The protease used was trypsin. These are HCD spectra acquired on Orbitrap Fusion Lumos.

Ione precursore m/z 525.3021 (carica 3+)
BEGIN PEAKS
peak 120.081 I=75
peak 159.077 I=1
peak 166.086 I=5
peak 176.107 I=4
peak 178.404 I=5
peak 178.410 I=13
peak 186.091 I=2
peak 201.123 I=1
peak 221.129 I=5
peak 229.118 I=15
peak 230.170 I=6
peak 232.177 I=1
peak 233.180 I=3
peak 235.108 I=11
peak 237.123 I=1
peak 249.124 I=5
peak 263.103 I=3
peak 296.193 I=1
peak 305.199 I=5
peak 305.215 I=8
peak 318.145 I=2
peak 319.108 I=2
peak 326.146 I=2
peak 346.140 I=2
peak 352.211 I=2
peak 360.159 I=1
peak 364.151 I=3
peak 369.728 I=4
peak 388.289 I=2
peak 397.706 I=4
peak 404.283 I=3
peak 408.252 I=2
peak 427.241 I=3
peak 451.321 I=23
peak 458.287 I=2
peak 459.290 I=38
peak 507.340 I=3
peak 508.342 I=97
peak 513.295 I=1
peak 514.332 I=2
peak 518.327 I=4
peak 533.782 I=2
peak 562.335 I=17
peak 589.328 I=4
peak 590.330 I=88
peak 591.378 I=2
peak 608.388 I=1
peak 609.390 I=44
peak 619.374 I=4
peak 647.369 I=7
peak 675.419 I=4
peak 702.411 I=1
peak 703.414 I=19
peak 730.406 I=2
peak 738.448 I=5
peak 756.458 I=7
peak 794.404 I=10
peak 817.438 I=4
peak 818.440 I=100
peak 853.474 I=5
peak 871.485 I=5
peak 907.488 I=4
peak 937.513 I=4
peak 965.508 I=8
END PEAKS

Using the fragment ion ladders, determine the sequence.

The precursor is at m/z 525.3021, its charge is 3+, and its neutral mass is 1572.884 Da.

Beginning at water plus a proton (19.018), read the y ions from the C-terminus:
y1 451.321: +432.303 = K(+304.21)
y2 508.342: +57.021 = G
y3 609.390: +101.048 = T
y4 756.458: +147.068 = F
y5 871.485: +115.027 = D
Intact peptide (MH+) less the final y ion: 702.41 = residues not identified by this step

b series from the N-terminal end, starting value H+ (1.007):
b2 459.290: +458.283 = a gap (could be G + P, after taking off the terminal +304.21, in either order)
b3 590.330: +131.040 = M
b4 703.414: +113.084 = L/I
b5 818.440: +115.026 = D
b6 965.508: +147.068 = F
From the last b ion to the whole peptide (MH+, less water): 590.37 = residues not identified by this step

Together the steps give {458.283}MLDFTGK(+304.21), with each open stretch written as its mass. L = Leu or Ile.

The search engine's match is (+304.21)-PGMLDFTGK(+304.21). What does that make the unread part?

- (+304.21)-PG: calculated 458.281, observed 458.283
The peptide's calculated mass is 1572.883 Da.

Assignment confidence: high
Peak annotations: 818.440 (b5) | 508.342 (y2) | 590.330 (b3) | 120.081 (imm F) | 609.390 (y3) | 459.290 (b2) | 451.321 (y1) | 703.414 (b4) | 562.335 (a3) | 229.118 (internal-LD) | 235.108 (internal-DF-CO) | 965.508 (b6) | 305.215 (whole tag) | 756.458 (y4) | 221.129 (internal-FT-CO) | 871.485 (y5) | 249.124 (internal-FT) | 853.474 (y5-H2O) | 738.448 (y4-H2O) | 305.199 (y3++) | 675.419 (a4) | 369.728 (y4-H2O++) | 937.513 (a6) | 427.241 (y5-H2O++) | 364.151 (internal-DFT) | 263.103 (internal-DF) | 346.140 (internal-DFT-H2O) | 591.378 (y3-H2O) | 201.123 (internal-LD-CO) | 360.159 (internal-MLD) | 296.193 (y3-H2O++) | 159.077 (internal-TG)